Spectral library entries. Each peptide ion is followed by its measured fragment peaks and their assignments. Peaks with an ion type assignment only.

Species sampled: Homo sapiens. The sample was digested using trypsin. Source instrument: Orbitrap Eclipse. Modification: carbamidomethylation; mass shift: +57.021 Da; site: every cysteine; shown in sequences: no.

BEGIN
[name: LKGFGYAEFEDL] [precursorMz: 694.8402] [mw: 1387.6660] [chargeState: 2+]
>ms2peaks
120.080: 80 "imm. F"
132.101: 52 "y1"
136.075: 30 "imm. Y"
242.184: 19 "b2"
247.128: 100 "y2"
392.145: 49 "int FED"
666.350: 28 "b6"
866.440: 62 "b8"
1013.515: 60 "b9"
1142.547: 61 "b10"
1257.574: 48 "b11"
END
Est. probability: 99%

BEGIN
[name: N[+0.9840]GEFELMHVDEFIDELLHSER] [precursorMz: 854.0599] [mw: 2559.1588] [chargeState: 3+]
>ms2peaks
110.071: 21 "imm. H"
120.081: 30 "imm. F"
175.118: 24 "y1"
264.629: 27 "y4 2+"
302.099: 48 "b3"
391.193: 30 "y3"
433.230: 18 "y7-H2O 2+"
528.252: 82 "y4"
641.336: 44 "y5"
725.309: 16 "b12 2+"
869.926: 46 "y14 2+"
870.428: 58 "y14 2+ 13C"
883.463: 38 "y7"
935.438: 25 "y15 2+"
991.993: 36 "y16 2+"
998.496: 100 "y8"
1056.504: 23 "y17 2+"
1057.009: 35 "y17 2+ 13C"
1111.579: 30 "y9"
1302.526: 39 "b11"
1449.616: 44 "b12"
1502.713: 31 "y12"
END
Est. probability: 95%

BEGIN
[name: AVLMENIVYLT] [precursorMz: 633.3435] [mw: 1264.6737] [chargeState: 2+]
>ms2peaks
104.052: 21 "imm. M"
120.065: 28 "y1"
136.075: 100 "imm. Y"
143.117: 56 "a2"
171.112: 50 "b2"
215.138: 31 "y2-H2O"
233.149: 53 "y2"
284.196: 29 "b3"
378.204: 18 "y3-H2O"
488.214: 28 "int LMEN"
658.319: 27 "b6"
743.407: 19 "a7"
754.383: 30 "b7-NH3"
771.409: 57 "b7"
853.442: 19 "b8-NH3"
870.470: 31 "b8"
END
Est. probability: 99%